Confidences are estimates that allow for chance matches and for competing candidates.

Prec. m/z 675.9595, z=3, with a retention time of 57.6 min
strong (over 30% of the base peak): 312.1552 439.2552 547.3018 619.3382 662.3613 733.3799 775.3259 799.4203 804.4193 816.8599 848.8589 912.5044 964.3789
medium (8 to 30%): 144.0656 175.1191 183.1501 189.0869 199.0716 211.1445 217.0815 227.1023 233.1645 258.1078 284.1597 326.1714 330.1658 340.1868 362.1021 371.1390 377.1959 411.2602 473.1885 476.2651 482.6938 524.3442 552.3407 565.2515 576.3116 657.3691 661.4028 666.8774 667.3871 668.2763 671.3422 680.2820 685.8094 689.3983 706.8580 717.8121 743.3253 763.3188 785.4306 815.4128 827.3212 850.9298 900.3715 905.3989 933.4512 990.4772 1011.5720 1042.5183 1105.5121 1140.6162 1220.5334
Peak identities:
175.1191	y1 +R
565.2515	y5
680.2820	y6 +D
827.3212	y7 +M[+15.9949]
964.3789	y8 +H
482.6938	y8++
668.2763	y11++ +EEI
717.8121	y12++ +V
775.3259	y13++ +D
848.8589	y14++ +F
905.3989	y15++ +L
217.0815	b2 +DT
330.1658	b3 +L
763.3188	y7-CH4SO
685.8094	y12-CH4SO++
743.3253	y13-CH4SO++
816.8599	y14-CH4SO++
199.0716	b2-H2O
312.1552	b3-H2O
189.0869	a2
473.1885	int DVEE
Shortlist:
1) DTLFDVEEIHM[+15.9949]DSESSR (almost certain, 99%)
Mods: oxidation on M11
Formula: C83H128N22O35S
Theoretical neutral mass: 2024.8633 Da
Error: -3.3 ppm
Share of listed intensity explained: 34%
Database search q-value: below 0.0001
Further peaks fit a co-eluting peptide: LPEVLHPYLGGR, 2+, precursor 675.88. Ions: b2 211.1445, b3 340.1868, b4 439.2552, b5 552.3407, y6 662.3613, b6 689.3983, y7 799.4203, y8 912.5044, y9 1011.5720, y10 1140.6162

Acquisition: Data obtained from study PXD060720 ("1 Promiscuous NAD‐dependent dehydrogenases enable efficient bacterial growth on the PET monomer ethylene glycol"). The sample originates from Paracoccus denitrificans SD1. Proteolytic enzyme: trypsin. For these measurements the instrument was Orbitrap Exploris 480 and fragmentation was done by HCD.